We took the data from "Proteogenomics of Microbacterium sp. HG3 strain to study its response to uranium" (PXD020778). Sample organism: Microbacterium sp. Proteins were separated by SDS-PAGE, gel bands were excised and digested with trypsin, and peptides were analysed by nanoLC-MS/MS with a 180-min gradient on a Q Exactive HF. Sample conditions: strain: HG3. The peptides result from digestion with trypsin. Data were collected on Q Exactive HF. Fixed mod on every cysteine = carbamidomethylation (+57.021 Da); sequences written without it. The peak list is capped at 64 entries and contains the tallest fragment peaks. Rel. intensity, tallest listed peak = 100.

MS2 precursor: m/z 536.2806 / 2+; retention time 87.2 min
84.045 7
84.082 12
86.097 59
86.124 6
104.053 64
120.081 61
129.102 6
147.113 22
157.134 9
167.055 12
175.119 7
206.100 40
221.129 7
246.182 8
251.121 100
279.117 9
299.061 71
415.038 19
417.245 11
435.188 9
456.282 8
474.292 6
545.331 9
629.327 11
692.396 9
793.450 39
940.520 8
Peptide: MFTFADIVK, 0.99
PTMs: none; Monoisotopic mass: 1070.5471 Da; Mass error: -0.4 ppm; Protein: Flagellar motor switch protein FliG (fliG, A0AAD3ZYK3); Residues: 234-242; Observed mass: 1070.547 Da; Order taken from the database: D6-I7
Assigned peaks:
Imm-K-NH3: 84.082
Imm-L/I: 86.097
Imm-M: 104.053
Imm-F: 120.081
y1-H2O+: 129.102
y1+: 147.113
y2+: 246.182
a2+: 251.121
b2+: 279.117
int(TFAD): 435.188
y4-H2O+: 456.282
y4+: 474.292
y5+: 545.331
y6+: 692.396
y7+: 793.450
y8+: 940.520